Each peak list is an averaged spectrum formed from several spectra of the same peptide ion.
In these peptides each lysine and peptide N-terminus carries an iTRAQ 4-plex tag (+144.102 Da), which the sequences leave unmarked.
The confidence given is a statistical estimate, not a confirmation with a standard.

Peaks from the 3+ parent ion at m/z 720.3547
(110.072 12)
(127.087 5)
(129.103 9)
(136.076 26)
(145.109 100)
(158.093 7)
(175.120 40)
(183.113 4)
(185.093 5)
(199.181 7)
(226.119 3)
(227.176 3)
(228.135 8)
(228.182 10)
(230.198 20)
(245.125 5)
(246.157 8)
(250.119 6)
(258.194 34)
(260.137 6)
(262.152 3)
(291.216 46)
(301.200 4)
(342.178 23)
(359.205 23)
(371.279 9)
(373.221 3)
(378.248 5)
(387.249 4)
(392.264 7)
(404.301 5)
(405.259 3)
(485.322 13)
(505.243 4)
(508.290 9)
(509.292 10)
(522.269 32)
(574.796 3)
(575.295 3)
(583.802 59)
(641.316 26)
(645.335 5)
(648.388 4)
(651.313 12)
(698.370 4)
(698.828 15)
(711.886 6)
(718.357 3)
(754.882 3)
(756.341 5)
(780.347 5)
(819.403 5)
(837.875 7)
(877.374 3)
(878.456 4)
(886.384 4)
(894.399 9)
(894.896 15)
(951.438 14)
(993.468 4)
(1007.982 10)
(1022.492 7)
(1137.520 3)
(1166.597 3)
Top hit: IINYDDDKNEEYPSR [99%]
Modified residues: only the fixed ones | Matched intensity: 73% | Order not fixed by the main ion series: N9-E10
Assigned peaks:
(110.072 12) ?
(127.087 5) ?
(129.103 9) ?
(136.076 26) Imm-Y
(145.109 100) whole tag
(158.093 7) y1-NH3
(175.120 40) y1
(183.113 4) ?
(185.093 5) internal PS
(199.181 7) ?
(226.119 3) ?
(227.176 3) ?
(228.135 8) internal IN
(228.182 10) ?
(230.198 20) a1
(245.125 5) y2-NH3
(246.157 8) ?
(250.119 6) ?
(258.194 34) b1
(260.137 6) ?
(262.152 3) y2
(291.216 46) ?
(301.200 4) ?
(342.178 23) y3-NH3
(359.205 23) y3
(371.279 9) b2
(373.221 3) ?
(378.248 5) ?
(387.249 4) internal KN
(392.264 7) ?
(404.301 5) ?
(405.259 3) ?
(485.322 13) b3
(505.243 4) y4-NH3
(508.290 9) ?
(509.292 10) ?
(522.269 32) y4
(574.796 3) y8-H2O^2
(575.295 3) y8-NH3^2
(583.802 59) y8^2
(641.316 26) y9^2
(645.335 5) internal KNEE
(648.388 4) b4
(651.313 12) y5
(698.370 4) ?
(698.828 15) y10^2
(711.886 6) ?
(718.357 3) ?
(754.882 3) b10^2
(756.341 5) y11^2
(780.347 5) ?
(819.403 5) b11^2
(837.875 7) y12^2
(877.374 3) y7-NH3
(878.456 4) ?
(886.384 4) y13-NH3^2
(894.399 9) y7
(894.896 15) y13^2
(951.438 14) y14^2
(993.468 4) b7
(1007.982 10) ?
(1022.492 7) ?
(1137.520 3) ?
(1166.597 3) y8

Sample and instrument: Sample organism: Plasmodium falciparum. Fragmentation technique: HCD.